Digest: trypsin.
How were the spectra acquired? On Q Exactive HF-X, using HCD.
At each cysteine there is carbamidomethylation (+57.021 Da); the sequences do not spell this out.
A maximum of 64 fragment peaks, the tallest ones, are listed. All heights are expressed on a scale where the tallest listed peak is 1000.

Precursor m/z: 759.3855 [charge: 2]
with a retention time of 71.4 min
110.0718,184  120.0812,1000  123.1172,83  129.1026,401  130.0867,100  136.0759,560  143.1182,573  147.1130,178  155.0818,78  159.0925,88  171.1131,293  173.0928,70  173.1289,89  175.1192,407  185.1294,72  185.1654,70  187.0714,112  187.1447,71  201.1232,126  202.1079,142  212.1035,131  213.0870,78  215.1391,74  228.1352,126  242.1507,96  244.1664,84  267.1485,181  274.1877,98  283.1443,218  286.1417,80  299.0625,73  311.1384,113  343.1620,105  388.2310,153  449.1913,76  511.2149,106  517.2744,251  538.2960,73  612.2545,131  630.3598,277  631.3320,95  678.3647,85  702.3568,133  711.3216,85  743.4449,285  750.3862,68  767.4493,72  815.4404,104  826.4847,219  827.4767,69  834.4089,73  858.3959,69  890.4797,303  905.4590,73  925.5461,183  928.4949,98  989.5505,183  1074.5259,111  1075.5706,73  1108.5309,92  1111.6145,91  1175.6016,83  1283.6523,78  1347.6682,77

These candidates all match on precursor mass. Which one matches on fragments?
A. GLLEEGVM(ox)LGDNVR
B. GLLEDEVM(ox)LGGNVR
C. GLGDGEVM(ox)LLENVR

C, GLGDGEVM(ox)LLENVR.

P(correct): 99%
Ion assignments: 175.1192 = y1 +R, 274.1877 = y2 +V, 388.2310 = y3 +N, 517.2744 = y4 +E, 630.3598 = y5 +L, 743.4449 = y6 +L, 890.4797 = y7 +M(ox), 989.5505 = y8 +V, 1175.6016 = y10 +GE, 1347.6682 = y12 +GD, 171.1131 = b2 +GL, 228.1352 = b3 +G, 343.1620 = b4 +D, 826.4847 = y7-CH4SO, 925.5461 = y8-CH4SO, 1111.6145 = y10-CH4SO, 511.2149 = b6-H2O, 143.1182 = a2, 750.3862 = p-H2O++, 286.1417 = int LGD